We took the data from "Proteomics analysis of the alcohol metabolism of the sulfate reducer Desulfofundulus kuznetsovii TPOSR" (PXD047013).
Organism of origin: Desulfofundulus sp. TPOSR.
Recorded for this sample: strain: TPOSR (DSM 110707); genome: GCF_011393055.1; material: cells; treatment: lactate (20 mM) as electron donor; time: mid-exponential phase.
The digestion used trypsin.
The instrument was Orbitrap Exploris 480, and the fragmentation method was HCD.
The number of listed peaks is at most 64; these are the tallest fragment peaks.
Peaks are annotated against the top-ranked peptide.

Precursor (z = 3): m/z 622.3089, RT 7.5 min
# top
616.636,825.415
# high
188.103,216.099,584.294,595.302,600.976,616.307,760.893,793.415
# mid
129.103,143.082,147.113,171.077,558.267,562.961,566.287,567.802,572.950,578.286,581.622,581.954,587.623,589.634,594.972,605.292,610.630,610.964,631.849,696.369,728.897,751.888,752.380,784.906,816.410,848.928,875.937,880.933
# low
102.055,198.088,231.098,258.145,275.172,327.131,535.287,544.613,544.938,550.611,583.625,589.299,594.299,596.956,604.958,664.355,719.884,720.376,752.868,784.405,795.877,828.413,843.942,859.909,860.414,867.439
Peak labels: imm E = 102.055; y1-H2O = 129.103; y1 = 147.113; a2 = 188.103; b2-H2O = 198.088; b2 = 216.099; internal-TE = 231.098; y2-NH3 = 258.145; y2 = 275.172; b3-H2O = 327.131; y4 = 535.287; y13 3+ = 550.611; y9 2+ = 567.802; y14 3+ = 584.294; prec-CH4SO 3+ = 600.976; prec-H2O 3+ = 616.307; prec-NH3 3+ = 616.636; y10 2+ = 631.849; y11 2+ = 696.369; y12-CH4SO 2+ = 728.897; y12-H2O 2+ = 751.888; y12-NH3 2+ = 752.380; y12 2+ = 760.893; y13-CH4SO 2+ = 793.415; b13 2+ = 795.877; y13-H2O 2+ = 816.410; y13 2+ = 825.415; y14-CH4SO 2+ = 843.942; b14 2+ = 859.909; b14 2+ isotope = 860.414; y14 2+ = 875.937
Rank 1: NTEEEKAKRDELM[+15.9949]QK (99%)
Modifications: oxidation on M13
Calculated monoisotopic mass: 1863.8996 Da
Mass error: +2.8 ppm
Intensity explained: 64%
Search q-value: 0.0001
Neutral mass: 1863.905 Da
Residues whose order the peaks leave open: A7-E11, L12-M13